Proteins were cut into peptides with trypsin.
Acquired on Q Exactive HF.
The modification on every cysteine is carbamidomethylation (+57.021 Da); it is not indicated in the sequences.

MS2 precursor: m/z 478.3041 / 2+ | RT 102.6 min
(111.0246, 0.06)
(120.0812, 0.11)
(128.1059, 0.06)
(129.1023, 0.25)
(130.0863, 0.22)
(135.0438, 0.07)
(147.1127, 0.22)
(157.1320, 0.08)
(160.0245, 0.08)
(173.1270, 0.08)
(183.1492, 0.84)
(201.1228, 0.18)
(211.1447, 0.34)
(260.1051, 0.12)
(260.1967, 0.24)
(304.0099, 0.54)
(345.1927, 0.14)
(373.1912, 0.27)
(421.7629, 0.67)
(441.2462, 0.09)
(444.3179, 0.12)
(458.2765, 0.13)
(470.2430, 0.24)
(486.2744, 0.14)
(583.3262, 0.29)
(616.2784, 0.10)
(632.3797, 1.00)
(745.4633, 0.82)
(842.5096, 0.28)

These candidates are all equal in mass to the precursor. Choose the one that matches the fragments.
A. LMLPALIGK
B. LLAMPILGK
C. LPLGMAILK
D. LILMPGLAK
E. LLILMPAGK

C; LPLGMAILK.

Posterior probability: 99%
What each peak is:
mz,ion
129.10,y1-H2O
130.09,y1-NH3
147.11,y1
183.15,a2
211.14,b2
260.11,int(GMA)
260.20,y2
373.19,int(LGMA)
421.76,y8^2
444.32,y4
470.24,int(PLGMA)
583.33,b6
632.38,y6
745.46,y7
842.51,y8